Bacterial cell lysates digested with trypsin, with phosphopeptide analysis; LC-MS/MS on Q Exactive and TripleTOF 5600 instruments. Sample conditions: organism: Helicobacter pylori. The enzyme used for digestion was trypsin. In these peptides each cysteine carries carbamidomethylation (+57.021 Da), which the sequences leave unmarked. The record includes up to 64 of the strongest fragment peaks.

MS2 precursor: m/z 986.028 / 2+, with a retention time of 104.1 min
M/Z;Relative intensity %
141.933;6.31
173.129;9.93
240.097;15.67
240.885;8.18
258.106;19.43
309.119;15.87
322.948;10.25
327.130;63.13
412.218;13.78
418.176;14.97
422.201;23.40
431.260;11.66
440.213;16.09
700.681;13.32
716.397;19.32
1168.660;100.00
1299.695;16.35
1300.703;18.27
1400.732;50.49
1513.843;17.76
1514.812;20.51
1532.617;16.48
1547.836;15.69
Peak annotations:
| m/z | ion |
|---|---|
| 431.260 | y4 |
| 716.397 | y7 |
| 1168.660 | y11 |
| 1299.695 | y12 |
| 1400.732 | y13 |
| 1513.843 | y14 |
| 258.106 | b2 |
| 240.097 | b2-18 |
| 327.130 | b3-18 |
| 440.213 | b4-18 |
| 1300.703 | y12+i |
Rank 1: EQSIITMPLLEGLDGVQK (prob. 0.90)
Molecular formula: C86H147N21O29S | Monoisotopic mass: 1970.0394 Da | Matched intensity: 67% | Bonds covered: 7 of 17 | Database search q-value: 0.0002 | Protein: Tyrosine--tRNA ligase (tyrS, Q9ZL69) | Protein positions: 215-232